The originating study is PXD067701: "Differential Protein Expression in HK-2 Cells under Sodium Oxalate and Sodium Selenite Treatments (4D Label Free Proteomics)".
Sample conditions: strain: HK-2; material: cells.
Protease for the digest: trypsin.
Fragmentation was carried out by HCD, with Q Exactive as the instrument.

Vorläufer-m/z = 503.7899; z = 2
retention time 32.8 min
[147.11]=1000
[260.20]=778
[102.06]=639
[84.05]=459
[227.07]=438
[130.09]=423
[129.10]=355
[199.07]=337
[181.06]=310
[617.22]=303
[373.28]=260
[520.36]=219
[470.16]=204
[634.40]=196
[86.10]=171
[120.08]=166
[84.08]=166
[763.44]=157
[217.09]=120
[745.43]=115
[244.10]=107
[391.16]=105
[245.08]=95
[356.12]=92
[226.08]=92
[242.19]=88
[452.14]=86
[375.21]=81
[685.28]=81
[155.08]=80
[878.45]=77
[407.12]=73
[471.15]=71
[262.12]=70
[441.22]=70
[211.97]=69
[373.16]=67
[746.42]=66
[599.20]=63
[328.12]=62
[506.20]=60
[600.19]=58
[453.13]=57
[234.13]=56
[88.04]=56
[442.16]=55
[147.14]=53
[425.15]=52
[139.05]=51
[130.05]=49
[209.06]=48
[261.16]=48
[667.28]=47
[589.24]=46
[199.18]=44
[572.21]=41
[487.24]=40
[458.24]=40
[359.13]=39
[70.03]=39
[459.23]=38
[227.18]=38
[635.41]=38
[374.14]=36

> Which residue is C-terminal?
Lysine (K)

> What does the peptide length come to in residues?
Residues: 8.

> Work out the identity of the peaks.
y_1+ +K 147.11
y_2+ +L 260.20
y_3+ +I 373.28
y_4+ +F 520.36
y_5+ +N 634.40
y_6+ +E 763.44
y_1-H2O+ 129.10
y_1-NH3+ 130.09
y_2-H2O+ 242.19
y_6-H2O+ 745.43
int(NFI) 375.21
int(ENF) 391.16
immonium E-H2O 84.05
immonium K-NH3 84.08
immonium L/I 86.10
immonium D 88.04
immonium E 102.06
immonium F 120.08

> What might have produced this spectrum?
KDENFILK (prob. 99%)

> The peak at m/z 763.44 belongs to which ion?
m/z 763.44 is y_6+: the last 6 residues (ENFILK), charge 1+.

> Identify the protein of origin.
NK-tumor recognition protein (NKTR, P30414), residues 95 to 102.